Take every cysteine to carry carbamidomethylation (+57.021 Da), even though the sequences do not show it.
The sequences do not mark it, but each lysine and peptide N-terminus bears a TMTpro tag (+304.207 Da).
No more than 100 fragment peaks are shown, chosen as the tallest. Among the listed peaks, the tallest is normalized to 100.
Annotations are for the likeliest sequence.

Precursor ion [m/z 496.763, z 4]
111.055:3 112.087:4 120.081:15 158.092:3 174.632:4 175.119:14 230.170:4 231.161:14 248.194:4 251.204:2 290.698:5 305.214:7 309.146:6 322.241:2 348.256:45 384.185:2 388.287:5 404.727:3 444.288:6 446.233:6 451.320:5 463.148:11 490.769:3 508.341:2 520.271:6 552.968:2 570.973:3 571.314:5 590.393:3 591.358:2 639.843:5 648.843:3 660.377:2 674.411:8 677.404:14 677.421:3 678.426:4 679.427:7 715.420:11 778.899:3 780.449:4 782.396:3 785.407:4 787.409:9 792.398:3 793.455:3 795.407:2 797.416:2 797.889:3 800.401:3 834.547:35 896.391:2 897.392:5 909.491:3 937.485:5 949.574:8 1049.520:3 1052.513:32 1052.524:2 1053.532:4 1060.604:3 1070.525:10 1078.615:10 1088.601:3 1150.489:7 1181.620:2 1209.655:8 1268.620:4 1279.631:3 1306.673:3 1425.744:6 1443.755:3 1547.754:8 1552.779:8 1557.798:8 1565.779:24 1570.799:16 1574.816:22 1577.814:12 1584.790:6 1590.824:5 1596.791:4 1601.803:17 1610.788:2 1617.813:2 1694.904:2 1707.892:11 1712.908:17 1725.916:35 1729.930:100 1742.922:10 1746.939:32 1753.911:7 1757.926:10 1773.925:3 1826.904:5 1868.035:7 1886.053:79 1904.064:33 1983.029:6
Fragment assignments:
- y1, 175.119
- y4, 834.547
- y5, 949.574
- y6, 1078.615
- y7, 1209.655
- b1++, 231.161
- b6, 1150.489
- y1-NH3, 158.092
- y2-NH3, 590.393
- y6-H2O, 1060.604
- y8-H3PO4++, 639.843
- y9-H3PO4, 1425.744
- b2-NH3, 591.358
- b3-H3PO4, 677.404
- b4-H3PO4++, 404.727
- b5-H3PO4, 937.485
- b6-H3PO4, 1052.513
- b8-H3PO4, 1279.631
- imm R-NH3, 112.087
- imm F, 120.081
- intact tag, 305.214
Proposed peptide: RFS[Phospho]MEDLNKR (0.99)
Mods: phosphorylation on S3 | Monoisotopic mass: 1983.0258 Da | Matched intensity: 21% | Bonds covered: 6 of 9 | Source protein: Cyclin-dependent kinase 18 (Cdk18, O35832) | Order not shown by the fragments: F2-S3, L7-K9

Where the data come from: The biological material was derived from Rattus norvegicus. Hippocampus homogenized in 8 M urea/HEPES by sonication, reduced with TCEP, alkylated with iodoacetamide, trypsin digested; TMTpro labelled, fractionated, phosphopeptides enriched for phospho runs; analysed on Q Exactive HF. The digest was prepared with trypsin. Measured on Q Exactive HF.